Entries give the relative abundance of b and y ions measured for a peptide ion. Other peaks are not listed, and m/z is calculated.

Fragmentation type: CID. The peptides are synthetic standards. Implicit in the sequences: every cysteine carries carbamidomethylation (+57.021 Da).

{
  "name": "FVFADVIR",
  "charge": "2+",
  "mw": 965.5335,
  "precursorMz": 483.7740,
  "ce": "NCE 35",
  "moz": [247.144, 288.203, 360.706, 387.271, 394.213, 465.250, 502.298, 573.336, 580.277, 720.404, 819.472],
  "height": [33, 2, 8, 2, 7, 6, 9, 14, 1, 100, 1],
  "assignment": ["b2", "y2", "y6++", "y3", "b3", "b4", "y4", "y5", "b5", "y6", "y7"]
}

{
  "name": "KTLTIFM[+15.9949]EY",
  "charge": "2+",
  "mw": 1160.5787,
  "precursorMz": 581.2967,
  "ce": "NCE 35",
  "moz": [182.081, 230.150, 311.124, 343.234, 426.238, 444.282, 458.159, 490.760, 557.366, 605.228, 704.434, 718.312, 819.359, 851.470, 932.443, 980.512],
  "height": [9, 2, 7, 10, 8, 15, 30, 16, 100, 82, 31, 14, 18, 34, 3, 34],
  "assignment": ["y1", "b2", "y2", "b3", "b7++", "b4", "y3", "b8++", "b5", "y4", "b6", "y5", "y6", "b7", "y7", "b8"]
}

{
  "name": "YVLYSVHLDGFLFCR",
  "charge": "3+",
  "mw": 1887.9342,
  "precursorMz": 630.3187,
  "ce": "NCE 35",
  "moz": [263.139, 371.689, 376.223, 482.218, 582.785, 595.302, 675.835, 704.369, 757.366, 799.392, 813.909, 863.443],
  "height": [7, 1, 2, 3, 1, 2, 6, 2, 19, 1, 100, 3],
  "assignment": ["b2", "y5++", "b3", "y3", "y9++", "y4", "y11++", "b12++", "y12++", "y6", "y13++", "y14++"]
}

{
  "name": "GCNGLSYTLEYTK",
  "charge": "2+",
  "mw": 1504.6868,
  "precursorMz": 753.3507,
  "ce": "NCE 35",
  "moz": [218.059, 248.160, 332.102, 389.124, 411.224, 459.234, 502.208, 540.266, 559.292, 587.803, 589.240, 644.825, 653.350, 724.840, 853.351, 917.461, 966.435, 1004.494, 1095.478, 1117.578, 1174.599, 1258.541, 1288.642, 1359.589],
  "height": [2, 5, 2, 3, 16, 1, 10, 22, 1, 3, 6, 9, 13, 9, 4, 41, 7, 100, 13, 14, 19, 8, 20, 8],
  "assignment": ["b2", "y2", "b3", "b4", "y3", "y7++", "b5", "y4", "y9++", "y10++", "b6", "y11++", "y5", "y12++", "b8", "y7", "b9", "y8", "b10", "y9", "y10", "b11", "y11", "b12"]
}

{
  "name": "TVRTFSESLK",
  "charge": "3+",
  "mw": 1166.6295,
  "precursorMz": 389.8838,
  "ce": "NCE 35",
  "moz": [130.602, 147.113, 174.118, 201.123, 229.640, 282.155, 303.174, 347.229, 355.690, 357.224, 411.211, 454.727, 458.272, 476.271, 484.264, 511.269, 533.798, 563.304, 605.341, 692.373, 710.372],
  "height": [1, 2, 2, 11, 1, 8, 7, 16, 2, 3, 2, 1, 4, 20, 100, 4, 42, 30, 6, 1, 1],
  "assignment": ["y2++", "y1", "y3++", "b2", "b4++", "y5++", "b5++", "y3", "y6++", "b3", "b7++", "b8++", "b4", "y4", "y8++", "b9++", "y9++", "y5", "b5", "b6", "y6"]
}

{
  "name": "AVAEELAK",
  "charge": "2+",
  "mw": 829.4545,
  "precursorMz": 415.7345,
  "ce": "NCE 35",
  "moz": [171.113, 242.150, 331.234, 380.216, 460.277, 589.319, 613.319, 660.356, 684.356],
  "height": [24, 2, 2, 2, 2, 6, 1, 100, 2],
  "assignment": ["b2", "b3", "y3", "y7++", "y4", "y5", "b6", "y6", "b7"]
}